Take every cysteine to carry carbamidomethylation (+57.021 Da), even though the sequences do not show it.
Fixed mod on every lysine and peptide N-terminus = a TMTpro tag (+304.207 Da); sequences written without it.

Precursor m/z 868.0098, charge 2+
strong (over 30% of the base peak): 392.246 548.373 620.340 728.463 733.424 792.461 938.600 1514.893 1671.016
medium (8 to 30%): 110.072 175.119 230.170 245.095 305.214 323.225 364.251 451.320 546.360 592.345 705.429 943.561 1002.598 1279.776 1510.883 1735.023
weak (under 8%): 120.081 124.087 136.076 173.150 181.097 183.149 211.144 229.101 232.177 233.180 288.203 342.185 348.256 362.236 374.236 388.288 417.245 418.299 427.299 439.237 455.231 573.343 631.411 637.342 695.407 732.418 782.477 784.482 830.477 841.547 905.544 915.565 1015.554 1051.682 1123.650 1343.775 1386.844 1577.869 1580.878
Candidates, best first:
#1 SPMIPLPM(+15.99)PK: almost certain
Formula: C67[13C]14H137N13[15N]4O19S2
Theoretical neutral mass: 1734.0069 Da
Precursor error: -1.1 ppm
Cleavages seen: 8 of 9
Source protein: Carnitine O-acetyltransferase (CRAT, A0A9F2RDZ1)
Residues: 398-407
Precursor neutral mass: 1734.005 Da
Stretches of unproven order: P2-M3
Fragment annotation: 183.149 = internal IP-CO; 211.144 = internal IP; 229.101 = internal PM; 245.095 = internal PM(+15.99); 305.214 = cleaved tag; 342.185 = internal PMI; 364.251 = a1; 392.246 = b1; 439.237 = internal PMIP; 451.320 = y1; 455.231 = internal PLPM(+15.99); 548.373 = y2; 592.345 = a3; 620.340 = b3; 631.411 = y3-CH4SO; 695.407 = y3; 705.429 = a4; 728.463 = y4-CH4SO; 733.424 = b4; 792.461 = y4; 830.477 = b5; 841.547 = y5-CH4SO; 905.544 = y5; 915.565 = a6; 938.600 = y6-CH4SO; 943.561 = b6; 1002.598 = y6; 1051.682 = y7-CH4SO; 1123.650 = b8-CH4SO; 1279.776 = y9-CH4SO; 1343.775 = y9; 1735.023 = precursor

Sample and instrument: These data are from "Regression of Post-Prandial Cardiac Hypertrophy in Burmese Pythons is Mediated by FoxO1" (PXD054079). The sample was prepared from Python bivittatus. The sample: material: heart ventricle tissue; mixed: pooled feeding timepoints (TMT multiplex). The protease used was trypsin. The spectra were recorded on Q Exactive HF-X. Note that fragments of known charge are reported as if singly charged.